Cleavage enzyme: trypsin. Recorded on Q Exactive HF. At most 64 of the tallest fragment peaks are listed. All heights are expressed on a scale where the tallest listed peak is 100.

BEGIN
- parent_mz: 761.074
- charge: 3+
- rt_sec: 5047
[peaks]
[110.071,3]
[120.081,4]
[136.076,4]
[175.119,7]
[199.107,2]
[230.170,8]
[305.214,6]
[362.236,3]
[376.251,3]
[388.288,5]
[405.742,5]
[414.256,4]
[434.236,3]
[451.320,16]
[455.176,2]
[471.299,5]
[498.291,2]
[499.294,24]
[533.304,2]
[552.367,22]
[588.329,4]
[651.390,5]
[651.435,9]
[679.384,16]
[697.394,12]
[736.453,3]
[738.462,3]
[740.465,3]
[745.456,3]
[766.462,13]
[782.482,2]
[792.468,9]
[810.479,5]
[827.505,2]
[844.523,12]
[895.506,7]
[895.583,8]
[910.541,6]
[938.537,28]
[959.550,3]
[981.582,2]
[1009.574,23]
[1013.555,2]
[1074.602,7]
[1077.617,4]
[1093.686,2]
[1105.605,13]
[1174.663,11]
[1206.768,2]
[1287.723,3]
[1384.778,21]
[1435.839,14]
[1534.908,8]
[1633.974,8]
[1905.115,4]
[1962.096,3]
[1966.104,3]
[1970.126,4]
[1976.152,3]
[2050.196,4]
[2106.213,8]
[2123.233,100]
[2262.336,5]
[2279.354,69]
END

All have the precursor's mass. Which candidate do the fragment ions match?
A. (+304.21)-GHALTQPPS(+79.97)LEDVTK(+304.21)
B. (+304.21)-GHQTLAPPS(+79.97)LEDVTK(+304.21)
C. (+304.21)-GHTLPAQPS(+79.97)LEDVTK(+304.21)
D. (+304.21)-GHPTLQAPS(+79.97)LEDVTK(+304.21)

Answer: D
How many b and y ions does each candidate match? 8 for A, 8 for B, 10 for C and 12 for D.

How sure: 0.99
Annotated peaks: 110.071 is immonium H, 305.214 is cleaved tag, 362.236 is b1, 405.742 is b5++, 451.320 is y1, 471.299 is a2, 499.294 is b2, 552.367 is y2, 588.329 is b9-H3PO4++, 651.435 is y3, 679.384 is b4-H2O, 697.394 is b4, 766.462 is y4, 782.482 is a5, 792.468 is b5-H2O, 810.479 is b5, 895.506 is y5, 910.541 is a6, 938.537 is b6, 981.582 is a7, 1009.574 is b7, 1077.617 is y7-H3PO4, 1174.663 is y8-H3PO4